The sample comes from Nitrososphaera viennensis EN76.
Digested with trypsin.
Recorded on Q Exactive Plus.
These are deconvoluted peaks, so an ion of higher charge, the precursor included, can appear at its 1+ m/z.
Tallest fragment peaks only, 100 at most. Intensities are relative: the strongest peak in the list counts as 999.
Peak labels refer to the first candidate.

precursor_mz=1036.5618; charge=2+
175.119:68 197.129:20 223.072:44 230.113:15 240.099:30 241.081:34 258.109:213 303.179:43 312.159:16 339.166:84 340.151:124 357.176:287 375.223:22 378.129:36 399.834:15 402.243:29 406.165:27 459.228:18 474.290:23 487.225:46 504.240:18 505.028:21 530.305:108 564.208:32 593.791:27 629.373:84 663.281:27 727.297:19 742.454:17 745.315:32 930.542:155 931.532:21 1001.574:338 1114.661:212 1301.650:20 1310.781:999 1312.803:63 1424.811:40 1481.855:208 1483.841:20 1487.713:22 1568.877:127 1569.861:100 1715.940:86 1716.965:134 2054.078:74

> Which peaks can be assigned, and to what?
175.12 -> y1, 197.13 -> internal PV, 230.11 -> a2, 240.10 -> b2-18, 241.08 -> b2-17, 258.11 -> b2, 303.18 -> y2, 339.17 -> b3-18, 340.15 -> b3-17, 357.18 -> b3, 402.24 -> y3, 487.23 -> b4-17, 504.24 -> b4, 530.31 -> y4, 629.37 -> y5, 742.45 -> y6, 745.32 -> b7-17, 930.54 -> y8, 1001.57 -> y9, 1114.66 -> y10, 1310.78 -> y12, 1424.81 -> y13, 1481.86 -> y14, 1568.88 -> y15, 1715.94 -> y16

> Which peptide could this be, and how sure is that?
QEVFSGNPVLASTIVQVQR (0.99)

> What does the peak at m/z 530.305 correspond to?
The annotation at m/z 530.305 is y4, which stands for the last 4 residues (QVQR), charge 1+.

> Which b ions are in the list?
b2, b3 and b4.

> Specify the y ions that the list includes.
y1, y2, y3, y4, y5, y6, y8, y9, y10, y12, y13, y14, y15 and y16.